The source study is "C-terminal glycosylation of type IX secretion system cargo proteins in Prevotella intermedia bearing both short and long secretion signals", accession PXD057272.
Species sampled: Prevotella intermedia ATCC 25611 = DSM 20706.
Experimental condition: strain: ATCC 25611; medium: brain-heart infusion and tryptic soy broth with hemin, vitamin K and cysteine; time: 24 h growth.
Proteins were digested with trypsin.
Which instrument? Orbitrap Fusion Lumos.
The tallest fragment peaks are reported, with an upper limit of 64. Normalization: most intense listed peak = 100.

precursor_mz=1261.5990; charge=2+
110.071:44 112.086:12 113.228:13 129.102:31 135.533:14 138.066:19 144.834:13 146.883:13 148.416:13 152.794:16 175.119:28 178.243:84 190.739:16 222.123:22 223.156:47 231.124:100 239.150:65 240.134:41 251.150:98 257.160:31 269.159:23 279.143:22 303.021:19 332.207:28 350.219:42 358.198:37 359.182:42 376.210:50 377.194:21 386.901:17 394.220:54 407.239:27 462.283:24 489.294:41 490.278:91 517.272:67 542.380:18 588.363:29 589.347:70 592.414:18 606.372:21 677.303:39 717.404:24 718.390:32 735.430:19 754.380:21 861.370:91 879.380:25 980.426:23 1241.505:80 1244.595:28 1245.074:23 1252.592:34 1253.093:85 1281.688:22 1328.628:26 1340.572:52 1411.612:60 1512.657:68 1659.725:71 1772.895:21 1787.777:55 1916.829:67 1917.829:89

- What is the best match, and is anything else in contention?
  QKHLVEQFTAVTC(cam)TW(ox)C(cam)PTGSR, 90%

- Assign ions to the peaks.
  251.15 -> HL internal, 490.28 -> b_4-NH3, 861.37 -> y_7-H2O, 1917.83 -> y_16 M+1, 1253.09 -> precursor-NH3(2+), 1241.51 -> y_10, 1659.73 -> y_14, 589.35 -> b_5-NH3, 1512.66 -> y_13, 517.27 -> y_5, 1916.83 -> y_16, 239.15 -> b_2-H2O, 1411.61 -> y_12, 1787.78 -> y_15, 394.22 -> b_3, 1340.57 -> y_11, 376.21 -> b_3-H2O, 223.16 -> HL-CO internal, 110.07 -> imm(H), 350.22 -> HLV internal, 489.29 -> b_4-H2O, 240.13 -> b_2-NH3, 677.30 -> y_6, 1252.59 -> precursor-H2O(2+), 718.39 -> b_6-NH3, 257.16 -> b_2, 588.36 -> b_5-H2O, 175.12 -> y_1, 879.38 -> y_7, 717.40 -> b_6-H2O, 980.43 -> y_8, 1281.69 -> b_11, 606.37 -> b_5, 377.19 -> b_3-NH3, 112.09 -> imm(R-NH3)

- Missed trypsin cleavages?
  No cut occurred after K2, so the count is 1.

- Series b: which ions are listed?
  b2, b3, b5 and b11.